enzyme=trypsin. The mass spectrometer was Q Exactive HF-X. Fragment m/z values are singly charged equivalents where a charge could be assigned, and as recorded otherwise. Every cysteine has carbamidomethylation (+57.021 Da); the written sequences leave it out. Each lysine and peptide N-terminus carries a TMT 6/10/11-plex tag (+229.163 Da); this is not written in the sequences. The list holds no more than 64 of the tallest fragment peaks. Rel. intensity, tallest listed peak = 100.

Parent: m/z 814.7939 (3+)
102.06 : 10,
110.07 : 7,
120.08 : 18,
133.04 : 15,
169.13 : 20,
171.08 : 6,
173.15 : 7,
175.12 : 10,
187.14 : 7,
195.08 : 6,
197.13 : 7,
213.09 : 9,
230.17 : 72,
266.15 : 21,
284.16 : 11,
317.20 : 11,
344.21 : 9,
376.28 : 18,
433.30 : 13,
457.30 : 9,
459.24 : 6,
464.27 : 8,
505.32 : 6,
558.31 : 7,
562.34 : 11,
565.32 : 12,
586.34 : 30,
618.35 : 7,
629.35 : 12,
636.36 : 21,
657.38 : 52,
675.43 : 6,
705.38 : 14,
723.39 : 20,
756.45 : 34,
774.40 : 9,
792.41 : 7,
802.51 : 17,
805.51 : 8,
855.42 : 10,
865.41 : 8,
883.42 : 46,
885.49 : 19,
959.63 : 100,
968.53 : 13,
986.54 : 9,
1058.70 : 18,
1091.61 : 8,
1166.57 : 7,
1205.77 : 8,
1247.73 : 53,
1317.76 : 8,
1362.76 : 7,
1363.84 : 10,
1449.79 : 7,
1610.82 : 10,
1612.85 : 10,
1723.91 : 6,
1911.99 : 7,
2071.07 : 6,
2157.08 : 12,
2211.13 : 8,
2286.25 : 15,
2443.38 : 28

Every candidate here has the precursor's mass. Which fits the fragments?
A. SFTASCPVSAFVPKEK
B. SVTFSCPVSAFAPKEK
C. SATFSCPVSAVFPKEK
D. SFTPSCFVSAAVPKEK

SFTASCPVSAFVPKEK (A).

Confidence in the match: secure, 99%
What each peak is: y4 = 959.63, intact tag = 230.17, b6 = 883.42, b4 = 636.36, int PVS-H2O = 266.15, b5 = 723.39, y1 = 376.28, F immonium = 120.08, y5 = 1058.70, C(cam) immonium = 133.04, b5-H2O = 705.38, b3 = 565.32, b1 = 317.20, int PVS = 284.16, E immonium = 102.06, y8 = 1363.84, a6 = 855.42, y6 = 1205.77, b2 = 464.27, b6-H2O = 865.41, b9 = 1166.57, b4-H2O = 618.35, y2 = 505.32